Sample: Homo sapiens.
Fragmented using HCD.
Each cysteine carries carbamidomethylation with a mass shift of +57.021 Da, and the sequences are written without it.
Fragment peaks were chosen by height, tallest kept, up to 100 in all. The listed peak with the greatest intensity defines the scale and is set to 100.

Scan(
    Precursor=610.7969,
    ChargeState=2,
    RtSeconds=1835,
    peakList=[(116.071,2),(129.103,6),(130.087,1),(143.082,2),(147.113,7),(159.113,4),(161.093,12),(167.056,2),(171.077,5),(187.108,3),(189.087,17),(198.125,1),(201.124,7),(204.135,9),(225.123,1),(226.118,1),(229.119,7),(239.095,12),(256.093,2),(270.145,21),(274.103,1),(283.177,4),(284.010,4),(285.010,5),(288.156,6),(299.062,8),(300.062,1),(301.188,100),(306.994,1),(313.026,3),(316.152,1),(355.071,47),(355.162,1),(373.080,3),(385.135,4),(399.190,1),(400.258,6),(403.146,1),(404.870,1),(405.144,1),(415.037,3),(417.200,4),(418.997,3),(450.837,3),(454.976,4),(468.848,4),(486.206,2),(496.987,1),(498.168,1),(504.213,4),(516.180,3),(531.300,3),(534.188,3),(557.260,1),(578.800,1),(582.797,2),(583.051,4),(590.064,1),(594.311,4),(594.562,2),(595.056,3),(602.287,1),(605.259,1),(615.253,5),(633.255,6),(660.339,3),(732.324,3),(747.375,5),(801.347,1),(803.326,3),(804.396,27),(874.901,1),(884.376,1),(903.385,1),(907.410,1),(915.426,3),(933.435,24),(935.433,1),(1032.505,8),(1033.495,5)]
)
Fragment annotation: {"147.113": "y1 +K", "204.135": "y2 +G", "301.188": "y3 +P", "400.258": "y4 +V", "531.300": "y5 +M", "660.339": "y6 +E", "747.375": "y7 +S", "804.396": "y8 +G", "933.435": "y9 +E", "1032.505": "y10 +V", "189.087": "b2 +TS", "288.156": "b3 +V", "417.200": "b4 +E", "129.103": "y1-18", "130.087": "y1-17", "187.108": "y2-17", "283.177": "y3-18", "915.426": "y9-18", "171.077": "b2-18", "270.145": "b3-18", "399.190": "b4-18", "803.326": "b8-18", "161.093": "a2", "602.287": "parent-17^2", "201.124": "internal VE-28", "229.119": "internal VE", "256.093": "internal EGS-18", "274.103": "internal EGS", "316.152": "internal SVE", "403.146": "internal EGSE", "405.144": "internal GSEM"}
Putative IDs:
  TSVEGSEMVPGK (confidence 99%)
Modified residues: none
Molecular formula: C50H85N13O20S
Calculated monoisotopic mass: 1219.5755 Da
Precursor mass error: +3.1 ppm
Matched intensity: 63%
Cleavages seen: 10 of 11
Stretches of unproven order: T1-S2